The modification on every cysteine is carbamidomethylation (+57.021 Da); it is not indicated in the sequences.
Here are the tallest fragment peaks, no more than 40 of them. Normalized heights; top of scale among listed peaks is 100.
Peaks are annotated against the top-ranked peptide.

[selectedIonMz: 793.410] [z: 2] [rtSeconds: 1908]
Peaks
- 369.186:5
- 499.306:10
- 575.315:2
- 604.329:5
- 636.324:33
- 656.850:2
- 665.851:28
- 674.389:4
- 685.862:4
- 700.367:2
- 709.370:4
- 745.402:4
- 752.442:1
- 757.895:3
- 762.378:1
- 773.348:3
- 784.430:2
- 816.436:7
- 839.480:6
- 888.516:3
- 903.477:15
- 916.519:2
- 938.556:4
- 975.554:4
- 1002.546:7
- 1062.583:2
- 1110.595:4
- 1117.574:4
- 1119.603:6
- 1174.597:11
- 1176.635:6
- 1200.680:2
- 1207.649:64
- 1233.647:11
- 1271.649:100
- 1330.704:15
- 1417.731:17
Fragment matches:
1207.649 → b14-H2O
665.851 → y14++
1417.731 → y15
1330.704 → y14
1233.647 → y13
1119.603 → y11
1176.635 → y12
709.370 → y15++
975.554 → y9
674.389 → y6
888.516 → y8
757.895 → y16++
575.315 → y5
656.850 → y14-H2O++
700.367 → y15-H2O++
1062.583 → y10
Best match: APSPGGGSSTIVTLADR (highly likely)
Chemical formula: C66H112N20O25 | Intensity explained: 43% | Backbone bonds with an ion: 11 of 16 | Measured neutral mass: 1584.805 Da | Order not shown by the fragments: T10-I11, T13-R17

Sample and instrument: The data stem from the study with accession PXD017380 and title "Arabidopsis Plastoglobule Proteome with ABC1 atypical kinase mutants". Species of origin: Arabidopsis thaliana. Protease for the digest: trypsin. Note that the instrument was Q Exactive.